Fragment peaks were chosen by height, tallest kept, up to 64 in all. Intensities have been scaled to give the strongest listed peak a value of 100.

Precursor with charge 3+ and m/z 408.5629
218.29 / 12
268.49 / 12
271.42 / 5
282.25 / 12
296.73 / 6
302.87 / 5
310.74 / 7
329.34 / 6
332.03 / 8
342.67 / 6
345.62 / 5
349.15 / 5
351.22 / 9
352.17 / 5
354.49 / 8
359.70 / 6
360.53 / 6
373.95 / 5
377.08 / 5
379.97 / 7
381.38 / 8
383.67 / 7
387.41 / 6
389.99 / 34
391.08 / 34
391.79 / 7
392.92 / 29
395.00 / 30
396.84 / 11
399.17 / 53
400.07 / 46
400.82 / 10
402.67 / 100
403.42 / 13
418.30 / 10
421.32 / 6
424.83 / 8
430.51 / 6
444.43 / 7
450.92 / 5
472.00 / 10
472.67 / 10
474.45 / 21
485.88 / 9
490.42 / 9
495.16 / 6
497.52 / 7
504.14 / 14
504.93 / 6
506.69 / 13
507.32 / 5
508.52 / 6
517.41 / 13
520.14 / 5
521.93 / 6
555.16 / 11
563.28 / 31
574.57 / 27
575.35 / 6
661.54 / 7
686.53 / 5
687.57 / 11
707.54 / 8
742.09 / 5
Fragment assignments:
- 218.29: y(2)
- 282.25: b(5)++
- 395.00: b(8)-H2O++
- 402.67: prec-H2O+++
- 418.30: y(4)
- 504.14: b(10)++
- 517.41: y(5)
- 563.28: b(5) or y(11)++
- 661.54: y(7)
- 707.54: b(7)
Proposed sequence: VVHQVGSVAEAK
Confidence: almost certain
Competing matches: none in contention
Monoisotopic mass: 1222.6670 Da
Intensity explained: 29%

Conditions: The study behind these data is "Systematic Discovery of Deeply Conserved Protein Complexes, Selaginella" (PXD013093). The sample analysed here came from Selaginella moellendorffii. The sample: run type: fraction series; material: green tissue; extract: native protein extract, size exclusion chromatography; fraction: SEC fraction 30. The peptides come from proteins digested with trypsin. Which instrument? Orbitrap Fusion Lumos. Fragment tolerance: 0.5 m/z.